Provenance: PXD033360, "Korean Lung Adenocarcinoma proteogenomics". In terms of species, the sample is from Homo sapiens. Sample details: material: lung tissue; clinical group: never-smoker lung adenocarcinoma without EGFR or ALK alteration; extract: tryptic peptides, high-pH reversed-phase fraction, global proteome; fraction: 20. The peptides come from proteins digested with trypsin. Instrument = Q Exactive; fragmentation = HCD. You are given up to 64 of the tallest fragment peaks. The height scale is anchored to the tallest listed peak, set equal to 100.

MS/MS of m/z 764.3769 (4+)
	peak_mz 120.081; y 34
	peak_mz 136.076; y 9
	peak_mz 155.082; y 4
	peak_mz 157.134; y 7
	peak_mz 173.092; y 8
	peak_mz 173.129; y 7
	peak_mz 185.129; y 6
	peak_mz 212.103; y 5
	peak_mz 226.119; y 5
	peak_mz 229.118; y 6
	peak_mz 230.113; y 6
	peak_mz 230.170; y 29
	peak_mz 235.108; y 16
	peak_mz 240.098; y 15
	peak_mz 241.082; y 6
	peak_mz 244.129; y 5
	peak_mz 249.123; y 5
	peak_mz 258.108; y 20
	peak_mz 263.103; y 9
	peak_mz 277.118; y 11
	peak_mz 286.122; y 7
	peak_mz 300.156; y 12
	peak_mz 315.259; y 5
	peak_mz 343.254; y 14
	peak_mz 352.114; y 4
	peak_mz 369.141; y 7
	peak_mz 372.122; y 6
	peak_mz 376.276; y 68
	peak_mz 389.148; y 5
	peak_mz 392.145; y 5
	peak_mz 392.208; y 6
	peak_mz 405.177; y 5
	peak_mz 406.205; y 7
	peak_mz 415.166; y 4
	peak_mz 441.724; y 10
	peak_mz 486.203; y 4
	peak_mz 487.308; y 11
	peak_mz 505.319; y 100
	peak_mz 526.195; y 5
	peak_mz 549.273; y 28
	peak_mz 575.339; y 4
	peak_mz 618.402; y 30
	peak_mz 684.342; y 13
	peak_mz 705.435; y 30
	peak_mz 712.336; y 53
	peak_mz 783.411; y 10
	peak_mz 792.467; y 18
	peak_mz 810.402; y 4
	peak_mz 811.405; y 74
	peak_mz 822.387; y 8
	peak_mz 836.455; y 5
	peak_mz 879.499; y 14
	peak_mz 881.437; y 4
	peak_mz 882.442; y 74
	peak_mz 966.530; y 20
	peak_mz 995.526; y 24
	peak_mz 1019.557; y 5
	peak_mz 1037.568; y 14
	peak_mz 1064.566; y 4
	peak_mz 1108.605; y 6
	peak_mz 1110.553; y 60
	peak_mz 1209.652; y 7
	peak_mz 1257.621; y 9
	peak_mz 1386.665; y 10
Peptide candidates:
* (tmt)-LC(cam)YVALDFEQEM(ox)AMAASSSSLEK(tmt) (prob. 55%)
* (tmt)-LC(cam)YVALDFEQEMAM(ox)AASSSSLEK(tmt) (prob. 40%)
Too few site-determining ions to place the modification firmly.
From protein: POTE ankyrin domain family member I (POTEI, P0CG38)
Residues: 916-938
Neutral mass: 3053.478 Da
Ions assigned, taking the likeliest candidate:
	peak_mz 120.081; y 34; label immonium F
	peak_mz 136.076; y 9; label immonium Y
	peak_mz 155.082; y 4; label ?
	peak_mz 157.134; y 7; label ?
	peak_mz 173.092; y 8; label ?
	peak_mz 173.129; y 7; label ?
	peak_mz 185.129; y 6; label ?
	peak_mz 212.103; y 5; label int(AAS-H2O)
	peak_mz 226.119; y 5; label ?
	peak_mz 229.118; y 6; label ?
	peak_mz 230.113; y 6; label int(AAS)
	peak_mz 230.170; y 29; label intact tag
	peak_mz 235.108; y 16; label ?
	peak_mz 240.098; y 15; label ?
	peak_mz 241.082; y 6; label ?
	peak_mz 244.129; y 5; label ?
	peak_mz 249.123; y 5; label ?
	peak_mz 258.108; y 20; label ?
	peak_mz 263.103; y 9; label ?
	peak_mz 277.118; y 11; label ?
	peak_mz 286.122; y 7; label ?
	peak_mz 300.156; y 12; label int(ALD)
	peak_mz 315.259; y 5; label a1
	peak_mz 343.254; y 14; label b1
	peak_mz 352.114; y 4; label ?
	peak_mz 369.141; y 7; label ?
	peak_mz 372.122; y 6; label ?
	peak_mz 376.276; y 68; label y1
	peak_mz 389.148; y 5; label ?
	peak_mz 392.145; y 5; label int(DFE)
	peak_mz 392.208; y 6; label ?
	peak_mz 405.177; y 5; label int(FEQ)
	peak_mz 406.205; y 7; label ?
	peak_mz 415.166; y 4; label ?
	peak_mz 441.724; y 10; label ?
	peak_mz 486.203; y 4; label ?
	peak_mz 487.308; y 11; label y2-H2O
	peak_mz 505.319; y 100; label y2
	peak_mz 526.195; y 5; label ?
	peak_mz 549.273; y 28; label ?
	peak_mz 575.339; y 4; label ?
	peak_mz 618.402; y 30; label y3
	peak_mz 684.342; y 13; label ?
	peak_mz 705.435; y 30; label y4
	peak_mz 712.336; y 53; label ?
	peak_mz 783.411; y 10; label ?
	peak_mz 792.467; y 18; label y5
	peak_mz 810.402; y 4; label ?
	peak_mz 811.405; y 74; label ?
	peak_mz 822.387; y 8; label ?
	peak_mz 836.455; y 5; label b5
	peak_mz 879.499; y 14; label y6
	peak_mz 881.437; y 4; label ?
	peak_mz 882.442; y 74; label ?
	peak_mz 966.530; y 20; label y7
	peak_mz 995.526; y 24; label ?
	peak_mz 1019.557; y 5; label y8-H2O
	peak_mz 1037.568; y 14; label y8
	peak_mz 1064.566; y 4; label b7
	peak_mz 1108.605; y 6; label y9
	peak_mz 1110.553; y 60; label ?
	peak_mz 1209.652; y 7; label ?
	peak_mz 1257.621; y 9; label ?
	peak_mz 1386.665; y 10; label ?